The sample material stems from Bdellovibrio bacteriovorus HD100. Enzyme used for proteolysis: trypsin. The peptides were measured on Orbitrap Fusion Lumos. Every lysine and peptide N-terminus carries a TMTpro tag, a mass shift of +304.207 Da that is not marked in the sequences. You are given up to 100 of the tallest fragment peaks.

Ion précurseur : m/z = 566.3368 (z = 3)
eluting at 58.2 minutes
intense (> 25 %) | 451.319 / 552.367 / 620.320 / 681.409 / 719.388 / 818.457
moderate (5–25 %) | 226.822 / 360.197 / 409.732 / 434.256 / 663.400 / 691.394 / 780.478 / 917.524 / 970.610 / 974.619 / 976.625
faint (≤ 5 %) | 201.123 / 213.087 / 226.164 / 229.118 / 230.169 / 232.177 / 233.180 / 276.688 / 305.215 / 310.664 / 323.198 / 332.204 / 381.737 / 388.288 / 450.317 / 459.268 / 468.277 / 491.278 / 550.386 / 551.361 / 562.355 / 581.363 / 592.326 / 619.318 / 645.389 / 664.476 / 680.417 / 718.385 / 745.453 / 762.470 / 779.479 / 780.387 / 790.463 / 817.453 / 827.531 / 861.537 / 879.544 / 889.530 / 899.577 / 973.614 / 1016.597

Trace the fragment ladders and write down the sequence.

The precursor ion (m/z 566.3368, charge 3+) has a neutral mass of 1695.989 Da.

The y series is read from the C-terminus and starts from water plus a proton (19.018):
y1 451.319: +432.301 = K(+304.21)
y2 552.367: +101.048 = T
y3 681.409: +129.042 = E
y4 780.478: +99.069 = V
y5 879.544: +99.066 = V
Final y -> MH+: 817.45 = unidentified residues

Starting from a proton (1.007), the b series reads from the N-terminus:
b1 434.256: +433.249 = E with the terminal +304.21
b2 491.278: +57.022 = G
b3 620.320: +129.042 = E
b4 719.388: +99.068 = V
b5 818.457: +99.069 = V
b6 917.524: +99.067 = V
b7 1016.597: +99.073 = V
Step from the final b ion to the whole peptide (MH+ - H2O): 662.39 = unidentified residues

EGEVVVVETK matches; calculated mass 1695.990 Da.

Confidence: almost certain
Annotation:
y1	451.319
y1++	226.164
y2	552.367
y2++	276.688
y3	681.409
y4	780.478
y5	879.544
b1	434.256
b2	491.278
b3	620.320
b4	719.388
b5	818.457
b6	917.524
b7	1016.597
y3-H2O	663.400
y3-H2O++	332.204
y4-H2O	762.470
y4-H2O++	381.737
y5-H2O	861.537
a3	592.326
a4	691.394
a5	790.463
a6	889.530
internal EV-CO	201.123
internal EV	229.118
intact tag	305.215